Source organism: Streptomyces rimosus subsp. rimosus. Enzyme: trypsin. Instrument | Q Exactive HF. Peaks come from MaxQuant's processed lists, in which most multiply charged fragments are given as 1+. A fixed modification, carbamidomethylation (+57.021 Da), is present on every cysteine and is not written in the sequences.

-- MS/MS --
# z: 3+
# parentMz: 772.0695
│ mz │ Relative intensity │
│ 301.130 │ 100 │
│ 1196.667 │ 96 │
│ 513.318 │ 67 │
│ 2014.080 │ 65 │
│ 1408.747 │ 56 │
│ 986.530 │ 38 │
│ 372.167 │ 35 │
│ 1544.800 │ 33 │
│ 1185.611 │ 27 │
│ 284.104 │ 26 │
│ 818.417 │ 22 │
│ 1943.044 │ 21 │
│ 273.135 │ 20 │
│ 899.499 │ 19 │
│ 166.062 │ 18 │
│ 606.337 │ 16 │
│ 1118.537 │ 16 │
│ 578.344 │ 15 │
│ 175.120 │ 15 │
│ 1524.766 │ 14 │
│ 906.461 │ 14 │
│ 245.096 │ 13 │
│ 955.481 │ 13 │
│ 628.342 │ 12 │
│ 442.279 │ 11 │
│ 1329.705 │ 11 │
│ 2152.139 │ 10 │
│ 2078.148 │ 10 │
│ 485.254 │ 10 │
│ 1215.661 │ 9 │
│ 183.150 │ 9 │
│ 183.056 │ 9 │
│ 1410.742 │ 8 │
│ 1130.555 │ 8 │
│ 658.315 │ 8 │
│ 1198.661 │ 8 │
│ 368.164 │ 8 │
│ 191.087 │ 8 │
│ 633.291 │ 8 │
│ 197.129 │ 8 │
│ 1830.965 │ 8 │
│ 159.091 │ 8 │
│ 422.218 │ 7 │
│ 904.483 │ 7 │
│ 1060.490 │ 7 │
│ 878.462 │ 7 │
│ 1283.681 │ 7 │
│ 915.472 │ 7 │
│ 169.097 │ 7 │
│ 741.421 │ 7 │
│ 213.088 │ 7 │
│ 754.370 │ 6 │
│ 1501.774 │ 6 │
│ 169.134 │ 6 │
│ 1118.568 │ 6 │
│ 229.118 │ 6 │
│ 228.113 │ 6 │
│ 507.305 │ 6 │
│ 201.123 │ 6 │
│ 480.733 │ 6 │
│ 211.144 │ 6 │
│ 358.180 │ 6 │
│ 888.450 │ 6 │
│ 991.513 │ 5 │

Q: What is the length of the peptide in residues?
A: 22 residues.

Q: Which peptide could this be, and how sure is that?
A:
#1 YHALVQGHPDPLSGTIDAPIGR (almost certain)

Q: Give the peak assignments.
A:
y1: 175.120
y4: 442.279
y5: 513.318
y6: 628.342
y7: 741.421
y9: 899.499
y10: 986.530
y12: 1196.667
y14: 1408.747
y18²⁺: 915.472
y19: 1943.044
y20: 2014.080
b2: 301.130
b3: 372.167
b4: 485.254
b8: 906.461
b10: 1118.537
b8-H2O: 888.450
a2: 273.135
a8: 878.462
internal AP: 169.097
internal PL-CO: 183.150
internal LS: 201.123
internal PL: 211.144
internal PD: 213.088
internal ID: 229.118
internal VQGH: 422.218

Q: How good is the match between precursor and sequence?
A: Theoretical m/z = 772.0695, thus error = 0.0 ppm.

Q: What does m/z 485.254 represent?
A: m/z: 485.254 | Ion: b4 | Description: the first 4 residues (YHAL), charge 1+

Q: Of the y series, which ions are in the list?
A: y1, y4, y5, y6, y7, y9, y10, y12, y14, y18, y19 and y20.